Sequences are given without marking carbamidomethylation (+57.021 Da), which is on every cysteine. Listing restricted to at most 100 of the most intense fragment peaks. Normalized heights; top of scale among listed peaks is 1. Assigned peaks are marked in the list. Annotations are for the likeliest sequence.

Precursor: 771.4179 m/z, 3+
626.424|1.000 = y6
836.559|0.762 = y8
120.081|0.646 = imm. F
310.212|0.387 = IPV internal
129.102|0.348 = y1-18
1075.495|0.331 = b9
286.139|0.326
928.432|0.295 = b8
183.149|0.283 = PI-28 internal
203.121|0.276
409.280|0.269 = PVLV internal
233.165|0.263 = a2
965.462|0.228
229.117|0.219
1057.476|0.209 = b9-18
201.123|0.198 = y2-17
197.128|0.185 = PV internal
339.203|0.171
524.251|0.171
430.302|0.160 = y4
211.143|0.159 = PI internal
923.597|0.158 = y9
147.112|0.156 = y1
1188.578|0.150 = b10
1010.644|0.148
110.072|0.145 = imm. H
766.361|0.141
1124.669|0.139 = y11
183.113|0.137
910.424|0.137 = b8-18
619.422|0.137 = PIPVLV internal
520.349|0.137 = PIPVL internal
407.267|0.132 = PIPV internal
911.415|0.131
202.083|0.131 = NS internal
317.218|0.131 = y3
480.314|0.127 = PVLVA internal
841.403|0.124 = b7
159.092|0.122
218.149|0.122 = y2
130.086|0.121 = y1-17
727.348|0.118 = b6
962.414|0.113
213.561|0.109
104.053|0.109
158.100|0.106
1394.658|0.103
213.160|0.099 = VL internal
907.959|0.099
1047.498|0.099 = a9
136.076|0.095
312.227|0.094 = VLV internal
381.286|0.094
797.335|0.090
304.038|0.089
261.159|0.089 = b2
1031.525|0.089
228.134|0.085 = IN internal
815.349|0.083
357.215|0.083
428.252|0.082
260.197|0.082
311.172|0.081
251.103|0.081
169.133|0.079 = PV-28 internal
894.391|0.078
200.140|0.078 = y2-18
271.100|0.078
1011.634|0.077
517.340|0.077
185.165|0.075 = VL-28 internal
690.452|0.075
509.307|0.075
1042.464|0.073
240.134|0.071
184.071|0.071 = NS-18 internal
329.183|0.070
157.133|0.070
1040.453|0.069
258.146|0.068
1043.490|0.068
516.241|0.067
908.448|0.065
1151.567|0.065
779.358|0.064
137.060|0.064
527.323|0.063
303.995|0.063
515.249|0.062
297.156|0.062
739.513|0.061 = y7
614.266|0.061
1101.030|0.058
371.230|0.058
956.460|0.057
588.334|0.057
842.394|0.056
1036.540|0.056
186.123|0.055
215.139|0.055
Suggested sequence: IFNSHQNSFINSSPIPVLVAK
Estimated probability: 99%
Other possibilities: nothing close
Modifications: none; Molecular formula: C106H166N28O30; Calculated monoisotopic mass: 2311.2325 Da; Precursor mass error: -0.3 ppm; Explained intensity: 60%; Protein: Universal stress family protein (HCBAA847_1891, A0AAI8MP55); Protein positions: 118-138; Neutral mass: 2311.232 Da

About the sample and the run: In terms of species, the sample is from Helicobacter cinaedi CCUG 18818 = ATCC BAA-847. Recorded for this sample: strain: ATCC BAA-847. For digestion, trypsin was used. The experiment used Q Exactive HF as its mass spectrometer.